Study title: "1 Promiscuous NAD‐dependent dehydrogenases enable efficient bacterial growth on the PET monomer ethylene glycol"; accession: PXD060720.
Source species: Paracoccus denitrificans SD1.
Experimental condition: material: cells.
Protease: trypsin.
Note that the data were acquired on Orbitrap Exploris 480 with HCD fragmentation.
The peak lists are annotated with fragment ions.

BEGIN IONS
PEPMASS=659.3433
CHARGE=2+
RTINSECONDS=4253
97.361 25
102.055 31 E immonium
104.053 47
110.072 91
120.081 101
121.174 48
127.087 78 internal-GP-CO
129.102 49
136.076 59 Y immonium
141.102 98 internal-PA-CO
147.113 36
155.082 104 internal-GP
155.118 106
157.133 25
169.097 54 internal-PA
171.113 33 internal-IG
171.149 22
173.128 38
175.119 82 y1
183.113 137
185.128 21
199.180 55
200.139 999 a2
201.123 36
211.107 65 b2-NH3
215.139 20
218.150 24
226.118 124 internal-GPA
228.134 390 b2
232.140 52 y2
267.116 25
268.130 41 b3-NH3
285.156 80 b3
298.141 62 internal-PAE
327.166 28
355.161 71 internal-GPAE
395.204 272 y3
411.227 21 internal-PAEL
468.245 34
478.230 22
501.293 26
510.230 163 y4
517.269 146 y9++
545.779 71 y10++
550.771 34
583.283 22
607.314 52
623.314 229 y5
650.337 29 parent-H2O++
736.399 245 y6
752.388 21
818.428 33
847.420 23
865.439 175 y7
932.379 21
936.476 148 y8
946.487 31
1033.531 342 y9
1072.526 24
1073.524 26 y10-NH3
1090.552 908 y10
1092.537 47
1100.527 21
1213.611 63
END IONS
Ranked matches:
#1 NIGPAELLDYGR [high]
Precursor error: -0.3 ppm; Matched intensity: 79%; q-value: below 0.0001; Observed mass: 1316.672 Da; Order taken from the database: N1-I2